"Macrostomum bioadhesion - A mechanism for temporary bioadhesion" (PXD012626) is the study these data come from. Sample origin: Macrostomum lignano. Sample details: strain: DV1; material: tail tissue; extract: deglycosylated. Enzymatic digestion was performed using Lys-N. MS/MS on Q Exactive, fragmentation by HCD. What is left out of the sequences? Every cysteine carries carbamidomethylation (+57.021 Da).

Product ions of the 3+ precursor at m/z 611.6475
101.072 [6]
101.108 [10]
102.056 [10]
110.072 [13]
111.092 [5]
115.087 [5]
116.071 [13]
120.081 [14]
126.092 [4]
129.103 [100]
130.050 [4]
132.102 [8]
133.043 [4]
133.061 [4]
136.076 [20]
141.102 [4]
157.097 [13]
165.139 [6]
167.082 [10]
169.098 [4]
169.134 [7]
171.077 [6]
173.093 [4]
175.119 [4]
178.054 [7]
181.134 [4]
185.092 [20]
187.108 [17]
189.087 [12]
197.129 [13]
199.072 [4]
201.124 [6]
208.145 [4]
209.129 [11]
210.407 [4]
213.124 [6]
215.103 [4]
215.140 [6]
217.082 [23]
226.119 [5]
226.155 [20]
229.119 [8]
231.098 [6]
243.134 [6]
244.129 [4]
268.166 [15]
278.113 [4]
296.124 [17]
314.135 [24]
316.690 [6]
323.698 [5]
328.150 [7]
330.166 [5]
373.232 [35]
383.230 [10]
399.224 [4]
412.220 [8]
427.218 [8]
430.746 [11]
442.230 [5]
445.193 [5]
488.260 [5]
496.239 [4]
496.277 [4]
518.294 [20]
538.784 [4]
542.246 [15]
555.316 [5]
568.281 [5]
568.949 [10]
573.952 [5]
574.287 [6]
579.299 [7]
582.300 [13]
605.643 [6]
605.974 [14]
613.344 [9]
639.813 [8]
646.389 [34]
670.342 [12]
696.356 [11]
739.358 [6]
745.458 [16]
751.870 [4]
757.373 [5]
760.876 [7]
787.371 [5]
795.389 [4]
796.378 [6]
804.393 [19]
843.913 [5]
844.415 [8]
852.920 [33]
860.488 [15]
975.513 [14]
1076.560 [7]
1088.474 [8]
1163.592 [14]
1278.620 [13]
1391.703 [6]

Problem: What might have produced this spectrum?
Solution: KPSELDSTDDVKRTEL - firm, 99%

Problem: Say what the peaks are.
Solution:
y6²⁺ 373.23
y5 646.39
y15²⁺ 852.92
int. PSE 314.14
int. SE 217.08
y4 518.29
int. PS 185.09
b2 226.16
y14²⁺ 804.39
int. DV-CO 187.11
int. PSE-H2O 296.12
y6 745.46
int. PSELD 542.25
y7 860.49
y8 975.51
y10 1163.59
prec-NH3³⁺ 605.97
y11 1278.62
y10²⁺ 582.30
b3²⁺ 157.10
b6 670.34
int. ST 189.09
y7²⁺ 430.75
b2-NH3 209.13
y12²⁺ 696.36
y15³⁺ 568.95
immonium E 102.06
a1 101.11
int. PS-H2O 167.08
int. PSEL 427.22
y11²⁺ 639.81
b10 1088.47
y15-H2O²⁺ iso1 844.42
int. LD 229.12
y1 132.10
y9 1076.56
y13²⁺ 760.88
b7-H2O 739.36
int. TE 231.10
prec-H2O³⁺ 605.64
y2-H2O 243.13
int. ST-H2O 171.08
y12 1391.70
int. LD-CO 201.12
b7 757.37
y8²⁺ 488.26
int. SEL 330.17
y15-H2O²⁺ 843.91
y5²⁺ 323.70
b5 555.32
int. SELD 445.19
b4 442.23
b2-H2O 208.15
y14-H2O²⁺ 795.39
int. DV 215.10
int. SE-H2O 199.07
y13-H2O²⁺ 751.87
y9²⁺ 538.78